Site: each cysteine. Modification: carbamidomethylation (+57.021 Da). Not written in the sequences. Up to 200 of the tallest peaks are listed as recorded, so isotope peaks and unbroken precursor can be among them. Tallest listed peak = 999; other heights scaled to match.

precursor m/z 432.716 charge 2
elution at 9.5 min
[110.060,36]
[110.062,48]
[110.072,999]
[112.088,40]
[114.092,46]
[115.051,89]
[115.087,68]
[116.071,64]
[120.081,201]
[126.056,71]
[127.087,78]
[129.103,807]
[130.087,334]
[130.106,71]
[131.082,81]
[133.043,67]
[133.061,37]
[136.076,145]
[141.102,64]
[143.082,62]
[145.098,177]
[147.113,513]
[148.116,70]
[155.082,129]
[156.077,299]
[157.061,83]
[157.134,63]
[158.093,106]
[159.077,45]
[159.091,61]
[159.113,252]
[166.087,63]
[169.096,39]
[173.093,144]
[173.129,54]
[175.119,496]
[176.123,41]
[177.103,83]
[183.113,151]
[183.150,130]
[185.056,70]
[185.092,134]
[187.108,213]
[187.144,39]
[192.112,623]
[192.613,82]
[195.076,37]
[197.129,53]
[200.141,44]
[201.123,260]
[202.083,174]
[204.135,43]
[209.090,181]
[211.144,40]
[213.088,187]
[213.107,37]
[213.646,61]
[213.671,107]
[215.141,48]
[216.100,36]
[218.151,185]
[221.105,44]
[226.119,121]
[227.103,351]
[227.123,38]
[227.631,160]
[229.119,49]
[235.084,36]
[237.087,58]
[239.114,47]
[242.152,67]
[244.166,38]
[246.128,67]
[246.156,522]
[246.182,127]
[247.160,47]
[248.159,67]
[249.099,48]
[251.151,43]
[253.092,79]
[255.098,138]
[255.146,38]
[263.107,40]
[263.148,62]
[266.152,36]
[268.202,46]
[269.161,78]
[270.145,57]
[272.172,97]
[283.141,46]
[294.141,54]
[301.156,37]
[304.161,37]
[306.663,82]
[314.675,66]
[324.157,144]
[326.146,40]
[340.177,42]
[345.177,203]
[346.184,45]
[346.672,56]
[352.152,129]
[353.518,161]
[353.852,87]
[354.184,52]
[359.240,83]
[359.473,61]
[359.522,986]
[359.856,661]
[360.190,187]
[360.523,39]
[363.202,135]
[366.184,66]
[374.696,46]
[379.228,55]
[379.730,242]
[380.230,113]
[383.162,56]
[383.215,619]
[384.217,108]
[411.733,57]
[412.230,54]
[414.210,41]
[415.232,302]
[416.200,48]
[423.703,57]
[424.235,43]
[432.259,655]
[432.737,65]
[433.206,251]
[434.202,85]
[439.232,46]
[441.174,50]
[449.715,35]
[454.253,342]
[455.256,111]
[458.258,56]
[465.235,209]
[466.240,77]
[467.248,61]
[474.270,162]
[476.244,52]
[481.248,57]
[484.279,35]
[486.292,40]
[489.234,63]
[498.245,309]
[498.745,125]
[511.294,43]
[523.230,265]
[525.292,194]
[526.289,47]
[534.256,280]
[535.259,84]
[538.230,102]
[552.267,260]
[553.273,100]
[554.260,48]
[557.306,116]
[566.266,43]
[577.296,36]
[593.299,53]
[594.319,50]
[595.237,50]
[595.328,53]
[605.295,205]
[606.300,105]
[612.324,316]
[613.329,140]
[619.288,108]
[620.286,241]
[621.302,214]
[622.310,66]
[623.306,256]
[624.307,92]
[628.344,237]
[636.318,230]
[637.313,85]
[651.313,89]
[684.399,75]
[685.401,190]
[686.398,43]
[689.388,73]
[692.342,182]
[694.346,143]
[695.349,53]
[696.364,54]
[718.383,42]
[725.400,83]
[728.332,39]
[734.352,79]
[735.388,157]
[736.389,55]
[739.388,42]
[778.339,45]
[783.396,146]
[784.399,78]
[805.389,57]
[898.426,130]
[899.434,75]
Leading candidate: ATAM[Oxidation]DLAR - 0.90
Modifications: oxidation on M4
Monoisotopic mass: 863.4171 Da
Bonds covered: 6 of 7
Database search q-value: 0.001
Source protein: Uncharacterized protein LOC492491 (dhrs13a.1, A0A8M1N3E3)
Neutral mass: 863.417 Da
Peak assignments: y1 = 175.119; y2 = 246.156; y3 = 359.240; y4 = 474.270; y5 = 621.302; y6 = 692.342; y6^2 = 346.672; b2 = 173.093; y1-17 = 158.093; y5-64 = 557.306; y6-64 = 628.344; y6-64^2 = 314.675; b2-18 = 155.082; b3-18 = 226.119; a2 = 145.098; imm. R-17 = 112.088; y1 M+1 = 176.123; b3-18 M+1 = 227.123; y2 M+1 = 247.160; y5 M+1 = 622.310

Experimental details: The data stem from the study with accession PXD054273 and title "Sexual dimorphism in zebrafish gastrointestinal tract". The specimen is from Danio rerio. Sample conditions: material: gastrointestinal tract. Enzyme used for proteolysis: trypsin. Acquisition details: instrument Q Exactive HF, fragmentation HCD.